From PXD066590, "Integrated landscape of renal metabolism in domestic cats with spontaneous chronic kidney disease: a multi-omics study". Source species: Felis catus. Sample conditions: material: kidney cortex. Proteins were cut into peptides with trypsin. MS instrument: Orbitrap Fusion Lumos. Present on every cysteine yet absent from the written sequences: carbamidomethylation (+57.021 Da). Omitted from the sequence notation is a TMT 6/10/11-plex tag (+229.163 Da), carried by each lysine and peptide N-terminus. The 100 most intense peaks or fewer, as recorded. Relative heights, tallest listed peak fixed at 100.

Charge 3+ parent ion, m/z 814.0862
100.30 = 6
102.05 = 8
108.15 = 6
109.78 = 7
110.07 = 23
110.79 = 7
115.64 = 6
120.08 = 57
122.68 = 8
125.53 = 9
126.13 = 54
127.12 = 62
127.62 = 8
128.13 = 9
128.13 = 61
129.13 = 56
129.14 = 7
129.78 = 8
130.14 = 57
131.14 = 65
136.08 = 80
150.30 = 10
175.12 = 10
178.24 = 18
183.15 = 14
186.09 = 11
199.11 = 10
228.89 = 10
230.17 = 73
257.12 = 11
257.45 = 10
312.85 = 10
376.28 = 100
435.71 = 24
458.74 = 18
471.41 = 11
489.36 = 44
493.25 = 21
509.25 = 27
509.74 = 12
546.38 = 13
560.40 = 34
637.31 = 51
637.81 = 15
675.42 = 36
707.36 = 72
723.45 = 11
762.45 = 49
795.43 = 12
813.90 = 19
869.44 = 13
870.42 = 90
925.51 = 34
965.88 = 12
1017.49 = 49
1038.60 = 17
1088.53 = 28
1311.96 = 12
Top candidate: SSATMYFANAELYSDALK (confidence 99%)
PTMs: only the fixed ones
Chemical formula: C104[13C]8H172N22[15N]2O34S
Calculated mass: 2439.2398 Da
Mass error: -1.2 ppm
Explained intensity: 72%
Cleavages seen: 11 of 17
Precursor neutral mass: 2439.237 Da
Labelled peaks: 102.05: immonium E, 120.08: immonium F, 126.13: tag reporter, 127.12: tag reporter, 128.13: tag reporter, 128.13: tag reporter, 129.13: tag reporter, 129.14: tag reporter, 130.14: tag reporter, 131.14: tag reporter, 136.08: immonium Y, 186.09: internal-AN, 230.17: whole tag, 257.12: internal-ANA, 376.28: y1, 489.36: y2, 560.40: y3, 675.42: y4, 707.36: b5, 762.45: y5, 870.42: b6, 925.51: y6, 1017.49: b7, 1038.60: y7, 1088.53: b8